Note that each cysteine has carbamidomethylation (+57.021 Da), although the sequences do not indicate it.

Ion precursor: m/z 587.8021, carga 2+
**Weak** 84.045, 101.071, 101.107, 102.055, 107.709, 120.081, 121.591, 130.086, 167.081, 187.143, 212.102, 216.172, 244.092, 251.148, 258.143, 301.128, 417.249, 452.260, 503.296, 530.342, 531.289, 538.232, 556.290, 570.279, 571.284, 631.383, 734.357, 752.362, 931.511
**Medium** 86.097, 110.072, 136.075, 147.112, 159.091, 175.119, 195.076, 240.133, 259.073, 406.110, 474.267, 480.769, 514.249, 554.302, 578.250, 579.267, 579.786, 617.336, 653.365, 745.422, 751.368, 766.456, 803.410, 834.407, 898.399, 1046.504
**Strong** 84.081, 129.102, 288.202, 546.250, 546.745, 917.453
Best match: KENWNTLNR
Probability: 99%
Elemental formula: C50H79N17O16; Calculated monoisotopic mass: 1173.5891 Da; Cleavages seen: 6 of 8; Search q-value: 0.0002; Protein: CH-like domain-containing protein (100123853, A0A7M7G9Z5); Location: 87-95; Organism: Nasonia vitripennis; Order taken from the database: T6-N8
Labelled peaks:
84.081 imm K-NH3
917.453 y7
175.119 y1
1046.504 y8
617.336 y5
86.097 imm L/I
159.091 imm W
240.133 b2-H2O
803.410 y6
258.143 b2
101.107 a1
503.296 y4
102.055 imm E
84.045 imm E-H2O

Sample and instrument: The sample was taken from Nasonia vitripennis. Digestion: trypsin. Mass spectrometer used: Q Exactive HF.